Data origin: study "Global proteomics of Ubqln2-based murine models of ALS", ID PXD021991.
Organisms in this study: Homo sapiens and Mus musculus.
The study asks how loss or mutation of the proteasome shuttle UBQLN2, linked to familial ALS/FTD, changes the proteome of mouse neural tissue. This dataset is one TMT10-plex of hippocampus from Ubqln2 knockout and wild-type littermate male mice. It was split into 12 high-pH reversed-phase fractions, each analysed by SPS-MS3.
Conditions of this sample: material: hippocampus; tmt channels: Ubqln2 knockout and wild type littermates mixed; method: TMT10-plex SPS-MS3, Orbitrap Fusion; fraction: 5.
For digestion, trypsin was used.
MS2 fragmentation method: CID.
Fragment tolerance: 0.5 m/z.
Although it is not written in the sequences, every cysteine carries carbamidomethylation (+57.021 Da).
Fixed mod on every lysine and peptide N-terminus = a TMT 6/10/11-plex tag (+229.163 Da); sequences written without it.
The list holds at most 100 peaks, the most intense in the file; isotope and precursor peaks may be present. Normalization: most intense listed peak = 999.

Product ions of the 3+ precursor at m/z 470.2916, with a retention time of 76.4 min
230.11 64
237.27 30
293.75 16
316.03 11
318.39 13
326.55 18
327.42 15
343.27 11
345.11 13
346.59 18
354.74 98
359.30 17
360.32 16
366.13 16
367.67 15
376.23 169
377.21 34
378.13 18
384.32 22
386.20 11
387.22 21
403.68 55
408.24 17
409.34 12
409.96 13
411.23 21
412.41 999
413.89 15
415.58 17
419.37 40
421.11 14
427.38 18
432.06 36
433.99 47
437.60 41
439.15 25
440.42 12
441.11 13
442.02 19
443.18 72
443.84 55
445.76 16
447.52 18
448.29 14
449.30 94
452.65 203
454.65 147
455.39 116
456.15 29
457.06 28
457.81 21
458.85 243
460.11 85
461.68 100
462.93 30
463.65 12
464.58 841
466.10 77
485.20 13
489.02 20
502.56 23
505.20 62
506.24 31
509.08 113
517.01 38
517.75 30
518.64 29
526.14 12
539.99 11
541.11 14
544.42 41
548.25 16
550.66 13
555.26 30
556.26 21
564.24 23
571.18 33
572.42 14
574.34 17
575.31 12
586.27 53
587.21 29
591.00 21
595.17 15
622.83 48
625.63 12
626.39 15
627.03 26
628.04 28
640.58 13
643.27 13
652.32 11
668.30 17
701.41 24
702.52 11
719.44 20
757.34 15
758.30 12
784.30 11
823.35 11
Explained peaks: 376.23 is y1 | 586.27 is y3 | 701.41 is y4 | 354.74 is b4^2 | 412.41 is b5^2 | 455.39 is y2-H2O | 460.11 is b6-H2O^2 | 464.58 is p-H2O^3 | 377.21 is y1+i | 702.52 is y4+i
Leading candidate: VLEHDLPK
Confidence: fairly confident
Modifications: only the fixed ones | Monoisotopic mass: 1407.8491 Da